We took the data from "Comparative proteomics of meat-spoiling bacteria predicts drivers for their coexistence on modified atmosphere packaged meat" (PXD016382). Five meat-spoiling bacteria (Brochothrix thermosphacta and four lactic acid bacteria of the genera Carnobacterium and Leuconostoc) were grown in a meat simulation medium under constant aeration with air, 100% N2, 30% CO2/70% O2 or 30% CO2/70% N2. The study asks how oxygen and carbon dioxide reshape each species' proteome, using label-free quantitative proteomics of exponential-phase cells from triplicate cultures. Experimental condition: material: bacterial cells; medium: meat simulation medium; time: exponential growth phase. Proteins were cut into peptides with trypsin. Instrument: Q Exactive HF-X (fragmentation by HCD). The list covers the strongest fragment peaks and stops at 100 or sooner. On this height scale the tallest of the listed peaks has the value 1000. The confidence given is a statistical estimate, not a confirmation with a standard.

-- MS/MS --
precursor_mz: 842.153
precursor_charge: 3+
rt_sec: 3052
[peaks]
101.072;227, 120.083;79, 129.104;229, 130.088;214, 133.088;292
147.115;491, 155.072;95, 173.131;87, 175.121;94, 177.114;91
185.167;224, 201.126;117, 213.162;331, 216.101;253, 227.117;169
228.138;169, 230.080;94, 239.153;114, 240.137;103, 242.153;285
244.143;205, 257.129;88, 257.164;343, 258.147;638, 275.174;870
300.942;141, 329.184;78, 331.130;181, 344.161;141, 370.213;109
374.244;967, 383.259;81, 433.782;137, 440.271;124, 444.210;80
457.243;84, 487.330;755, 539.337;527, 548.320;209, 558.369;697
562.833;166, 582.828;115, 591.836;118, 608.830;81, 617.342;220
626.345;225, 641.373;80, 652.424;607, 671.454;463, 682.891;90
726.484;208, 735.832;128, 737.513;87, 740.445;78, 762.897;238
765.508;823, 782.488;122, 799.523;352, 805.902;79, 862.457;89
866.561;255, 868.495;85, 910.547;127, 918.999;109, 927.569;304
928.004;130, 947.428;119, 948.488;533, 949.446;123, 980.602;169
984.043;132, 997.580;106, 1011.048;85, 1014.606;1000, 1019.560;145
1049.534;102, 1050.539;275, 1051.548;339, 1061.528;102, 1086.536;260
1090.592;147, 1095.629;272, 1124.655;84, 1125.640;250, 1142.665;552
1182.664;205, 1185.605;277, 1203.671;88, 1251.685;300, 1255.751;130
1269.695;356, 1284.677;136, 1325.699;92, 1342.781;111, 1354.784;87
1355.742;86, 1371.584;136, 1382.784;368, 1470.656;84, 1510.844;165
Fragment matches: 147.115 = y1, 275.174 = y2, 374.244 = y3, 487.330 = y4, 558.369 = y5, 671.454 = y6, 927.569 = y8, 1014.606 = y9, 1142.665 = y10, 1255.751 = y11, 1342.781 = y12, 244.143 = b2, 440.271 = b4, 539.337 = b5, 652.424 = b6, 765.508 = b7, 383.259 = b7(2+), 866.561 = b8, 433.782 = b8(2+), 980.602 = b9, 1095.629 = b10, 548.320 = b10(2+), 1182.664 = b11, 591.836 = b11(2+), 1269.695 = b12, 1382.784 = b13, 1510.844 = b14, 984.043 = b18(2+), 1019.560 = b19(2+), 1125.640 = b21(2+), 129.104 = y1-H2O, 130.088 = y1-NH3, 257.164 = y2-H2O, 258.147 = y2-NH3, 782.488 = y7-NH3, 910.547 = y8-NH3, 997.580 = y9-NH3, 1124.655 = y10-H2O, 562.833 = y10-H2O(2+), 928.004 = y17-H2O(2+), 227.117 = b2-NH3, 582.828 = b11-H2O(2+), 1251.685 = b12-H2O, 626.345 = b12-H2O(2+), 682.891 = b13-H2O(2+), 1011.048 = b19-NH3(2+), 737.513 = a7, 1354.784 = a13, 173.131 = internal SL-CO, 185.167 = internal VL-CO, 201.126 = internal SL, 213.162 = internal VL, 216.101 = internal TN, 228.138 = internal VQ, 230.080 = internal ND, 242.153 = internal LQ, 257.129 = internal QQ, 329.184 = internal LTN, 331.130 = internal TND, 344.161 = internal QSQ, 370.213 = internal QQL, 457.243 = internal LQSQ, 101.072 = immonium Q
Top hit: SRPVVLLTNDSSLQSQQLALVQK, very strong
Elemental formula: C109H190N32O36
Monoisotopic mass: 2523.4021 Da
Explained intensity: 75%
Cleavages seen: 19 of 22
Protein: DNA polymerase III polC-type (KII88_07480, A0AB35G0L3)
Position in protein: 299-321
Organism: Leuconostoc gelidum